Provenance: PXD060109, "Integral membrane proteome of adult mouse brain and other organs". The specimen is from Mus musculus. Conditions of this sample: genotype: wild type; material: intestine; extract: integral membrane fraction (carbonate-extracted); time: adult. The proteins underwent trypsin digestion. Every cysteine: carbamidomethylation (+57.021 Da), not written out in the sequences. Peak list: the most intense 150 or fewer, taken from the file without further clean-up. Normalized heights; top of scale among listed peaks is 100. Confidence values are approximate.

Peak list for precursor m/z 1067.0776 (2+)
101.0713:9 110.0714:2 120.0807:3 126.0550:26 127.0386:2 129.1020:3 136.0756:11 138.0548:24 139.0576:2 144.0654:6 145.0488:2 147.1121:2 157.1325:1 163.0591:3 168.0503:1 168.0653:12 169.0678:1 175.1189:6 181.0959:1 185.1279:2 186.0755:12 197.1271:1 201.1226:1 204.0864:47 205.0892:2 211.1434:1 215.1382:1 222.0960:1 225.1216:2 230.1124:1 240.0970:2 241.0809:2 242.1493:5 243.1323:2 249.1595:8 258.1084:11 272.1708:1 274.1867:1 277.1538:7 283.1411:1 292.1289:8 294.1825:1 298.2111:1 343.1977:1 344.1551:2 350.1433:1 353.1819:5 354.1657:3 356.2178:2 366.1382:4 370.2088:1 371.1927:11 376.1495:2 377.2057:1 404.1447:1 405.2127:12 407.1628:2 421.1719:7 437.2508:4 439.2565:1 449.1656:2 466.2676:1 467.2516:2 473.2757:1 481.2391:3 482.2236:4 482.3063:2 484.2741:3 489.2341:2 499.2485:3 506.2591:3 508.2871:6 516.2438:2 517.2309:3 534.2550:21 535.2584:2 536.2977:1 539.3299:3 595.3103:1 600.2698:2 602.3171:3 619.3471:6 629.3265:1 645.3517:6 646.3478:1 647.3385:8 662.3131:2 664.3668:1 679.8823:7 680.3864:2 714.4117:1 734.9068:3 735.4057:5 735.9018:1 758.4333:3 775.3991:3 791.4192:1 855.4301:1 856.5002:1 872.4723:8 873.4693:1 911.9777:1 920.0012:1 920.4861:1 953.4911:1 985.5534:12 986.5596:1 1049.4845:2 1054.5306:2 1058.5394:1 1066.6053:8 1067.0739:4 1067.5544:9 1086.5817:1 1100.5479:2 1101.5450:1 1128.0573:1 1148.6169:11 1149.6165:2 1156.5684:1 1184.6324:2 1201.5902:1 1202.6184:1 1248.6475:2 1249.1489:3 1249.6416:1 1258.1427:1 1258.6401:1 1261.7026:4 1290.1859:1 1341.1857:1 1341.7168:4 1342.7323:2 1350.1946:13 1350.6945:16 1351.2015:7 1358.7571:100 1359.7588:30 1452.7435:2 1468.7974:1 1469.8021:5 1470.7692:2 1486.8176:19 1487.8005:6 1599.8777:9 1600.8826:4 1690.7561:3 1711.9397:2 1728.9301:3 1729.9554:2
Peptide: LYQELQPLYLNLHAYVR
ID confidence: high, 99%
Modifications: none | Formula: C101H153N25O26 | Calculated mass: 2132.1419 Da | Bonds covered: 12 of 16 | Neutral mass: 2132.141 Da
Interpreted peaks: y1 = 175.1189, y2 = 274.1867, y3 = 437.2508, y4 = 508.2871, y5 = 645.3517, y6 = 758.4333, y7 = 872.4723, y11 = 1358.7571, y11++ = 679.8823, y12 = 1486.8176, y14 = 1728.9301, b2 = 277.1538, b3 = 405.2127, b4 = 534.2550, b5 = 647.3385, b6 = 775.3991, y12-NH3 = 1469.8021, y12-NH3++ = 735.4057, y15-H2O++ = 920.0012, y15-NH3++ = 920.4861, b4-H2O = 516.2438, b4-NH3 = 517.2309, b5-H2O = 629.3265, b7-NH3 = 855.4301, a2 = 249.1595, a4 = 506.2591, a5 = 619.3471, precursor++ = 1067.0739, internal-PL = 211.1434, internal-EL-CO = 215.1382, internal-EL-H2O = 225.1216, internal-QE-CO = 230.1124, internal-QE-H2O = 240.0970, internal-LQ = 242.1493, internal-EL = 243.1323, internal-QE = 258.1084, internal-YQ = 292.1289, internal-QEL-H2O = 353.1819, internal-QEL = 371.1927, internal-YQE = 421.1719, internal-QELQ = 499.2485, imm. Q = 101.0713, imm. H = 110.0714, imm. Y = 136.0756, b4 iso1 = 535.2584, y11++ iso1 = 680.3864, y12-NH3++ iso1 = 735.9018, y7 iso1 = 873.4693, y11 iso1 = 1359.7588